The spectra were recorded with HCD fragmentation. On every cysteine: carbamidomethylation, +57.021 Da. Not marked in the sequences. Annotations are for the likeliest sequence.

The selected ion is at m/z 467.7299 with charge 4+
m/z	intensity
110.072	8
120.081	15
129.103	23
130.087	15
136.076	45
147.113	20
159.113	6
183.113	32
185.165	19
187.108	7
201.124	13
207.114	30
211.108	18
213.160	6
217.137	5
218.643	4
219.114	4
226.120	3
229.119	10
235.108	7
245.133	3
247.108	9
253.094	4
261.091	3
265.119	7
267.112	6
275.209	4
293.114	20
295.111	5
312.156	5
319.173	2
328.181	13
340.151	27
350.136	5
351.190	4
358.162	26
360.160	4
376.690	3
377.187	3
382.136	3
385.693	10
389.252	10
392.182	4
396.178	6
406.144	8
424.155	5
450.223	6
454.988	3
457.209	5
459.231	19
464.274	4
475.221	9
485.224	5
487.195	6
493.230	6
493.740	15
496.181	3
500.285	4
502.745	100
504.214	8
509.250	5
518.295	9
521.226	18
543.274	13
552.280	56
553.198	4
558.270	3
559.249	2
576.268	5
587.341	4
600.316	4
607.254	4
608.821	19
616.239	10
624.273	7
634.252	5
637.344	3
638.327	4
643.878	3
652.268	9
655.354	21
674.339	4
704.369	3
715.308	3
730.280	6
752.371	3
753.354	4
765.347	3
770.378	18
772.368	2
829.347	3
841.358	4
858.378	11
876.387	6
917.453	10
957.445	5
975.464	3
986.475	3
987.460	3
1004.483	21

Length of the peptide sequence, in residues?
Its length is 15 residues.

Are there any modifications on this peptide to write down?
Modifications to report: none.

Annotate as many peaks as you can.
- y1 +K, 147.11
- y2 +K, 275.21
- y3 +N, 389.25
- y4 +E, 518.30
- y5 +H, 655.35
- y5^2, 328.18
- y6 +D, 770.38
- y6^2, 385.69
- y7 +F, 917.45
- y7^2, 459.23
- y8 +S, 1004.48
- y8^2, 502.75
- y9^2 +V, 552.28
- y10^2 +L, 608.82
- y11^2 +M, 674.34
- b2 +EV, 229.12
- b3 +E, 358.16
- b4 +Y, 521.23
- b5 +M, 652.27
- b6 +L, 765.35
- y1-H2O, 129.10
- y1-NH3, 130.09
- y4-H2O, 500.29
- y5-H2O, 637.34
- y5-NH3, 638.33
- y5-H2O^2, 319.17
- y6-H2O, 752.37
- y6-NH3, 753.35
- y6-H2O^2, 376.69
- y7-H2O^2, 450.22
- y8-H2O, 986.48
- y8-NH3, 987.46
- y8-H2O^2, 493.74
- y9-H2O^2, 543.27
- b2-H2O, 211.11
- b3-H2O, 340.15
- b5-H2O, 634.25
- a2, 201.12
- a4, 493.23
- a5, 624.27
- VS-CO internal, 159.11
- LV-CO internal, 185.17
- VS internal, 187.11
- SF-CO internal, 207.11
- LV internal, 213.16
- ML-CO internal, 217.14
- SF internal, 235.11
- ML internal, 245.13
- DH internal, 253.09
- EY-CO internal, 265.12
- HE internal, 267.11
- EY internal, 293.11
- YM internal, 295.11
- SFD internal, 350.14
- DHE internal, 382.14
- VEY internal, 392.18
- EYM-H2O internal, 406.14
- EYM internal, 424.16
- SFDH internal, 487.20
- DHEN internal, 496.18
- HENK internal, 509.25
- immonium H, 110.07
- immonium F, 120.08
- immonium Y, 136.08

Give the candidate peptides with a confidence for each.
EVEYMLVSFDHENKK [99%]